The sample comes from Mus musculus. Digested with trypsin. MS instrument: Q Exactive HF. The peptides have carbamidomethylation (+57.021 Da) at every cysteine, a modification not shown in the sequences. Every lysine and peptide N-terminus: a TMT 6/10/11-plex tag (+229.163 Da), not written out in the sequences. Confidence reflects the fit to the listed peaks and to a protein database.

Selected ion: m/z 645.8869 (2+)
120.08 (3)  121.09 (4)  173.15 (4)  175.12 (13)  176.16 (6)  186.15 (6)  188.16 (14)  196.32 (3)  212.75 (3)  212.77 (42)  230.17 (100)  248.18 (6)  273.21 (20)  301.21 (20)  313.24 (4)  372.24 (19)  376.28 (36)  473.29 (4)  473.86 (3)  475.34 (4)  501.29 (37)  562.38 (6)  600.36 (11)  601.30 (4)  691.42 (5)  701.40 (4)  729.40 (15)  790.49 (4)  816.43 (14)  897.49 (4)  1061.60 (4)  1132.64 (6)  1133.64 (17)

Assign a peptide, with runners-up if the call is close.
AAEVESVK
Reliability: 99%

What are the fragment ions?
{"376.28": "y1", "475.34": "y2", "562.38": "y3", "691.42": "y4", "790.49": "y5", "301.21": "b1", "372.24": "b2", "501.29": "b3", "600.36": "b4", "729.40": "b5", "816.43": "b6", "897.49": "b7-H2O", "273.21": "a1", "473.29": "a3", "701.40": "a5", "230.17": "cleaved tag"}

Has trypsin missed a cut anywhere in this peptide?
No missed cleavages.

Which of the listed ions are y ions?
y1, y2, y3, y4 and y5.

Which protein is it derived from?
Microtubule-associated protein 4 (Map4, P27546), residues 226 to 233.

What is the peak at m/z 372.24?
For m/z 372.24, the assignment is b2: the first 2 residues (AA), charge 1+.